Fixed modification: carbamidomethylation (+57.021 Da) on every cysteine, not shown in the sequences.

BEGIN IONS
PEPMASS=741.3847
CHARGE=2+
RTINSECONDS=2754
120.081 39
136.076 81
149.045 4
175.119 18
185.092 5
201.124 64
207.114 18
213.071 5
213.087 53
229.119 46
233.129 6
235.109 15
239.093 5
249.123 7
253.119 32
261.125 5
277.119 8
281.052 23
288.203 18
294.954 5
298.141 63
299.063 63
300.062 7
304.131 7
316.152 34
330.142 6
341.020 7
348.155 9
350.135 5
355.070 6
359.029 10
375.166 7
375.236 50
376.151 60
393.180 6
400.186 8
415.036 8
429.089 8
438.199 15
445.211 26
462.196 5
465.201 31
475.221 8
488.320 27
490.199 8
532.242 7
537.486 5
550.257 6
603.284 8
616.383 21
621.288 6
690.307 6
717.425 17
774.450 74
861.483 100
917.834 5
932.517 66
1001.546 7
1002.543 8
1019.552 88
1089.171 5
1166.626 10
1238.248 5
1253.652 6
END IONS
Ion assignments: 861.48 y8, 1019.55 y10, 774.45 y7, 932.52 y9, 201.12 a2, 298.14 b3-H2O, 375.24 y3, 229.12 b2, 120.08 F immonium, 316.15 b3, 488.32 y4, 445.21 b4-H2O, 616.38 y5, 207.11 int SF-CO, 288.20 y2, 175.12 y1, 717.43 y6, 235.11 int SF, 1166.63 y11, 603.28 b6-H2O, 1002.54 y10-H2O isotope, 1001.55 y10-H2O, 532.24 b5-H2O, 550.26 b5, 690.31 b7-H2O, 1253.65 y12, 393.18 int SFSA, 621.29 b6
Top candidate: N(deam)LSFSASGTQLSLR, 99%
Chemical formula: C63H104N18O23
Calculated mass: 1480.7522 Da
Precursor error: +1.8 ppm
Matched intensity: 61%
Protein: Ephrin type-A receptor 1 (EPHA1, P21709)
Protein positions: 338-351
Protein's organism: Homo sapiens

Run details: The origin of the sample is Homo sapiens. Protease for the digest: trypsin. Dissociation method: HCD.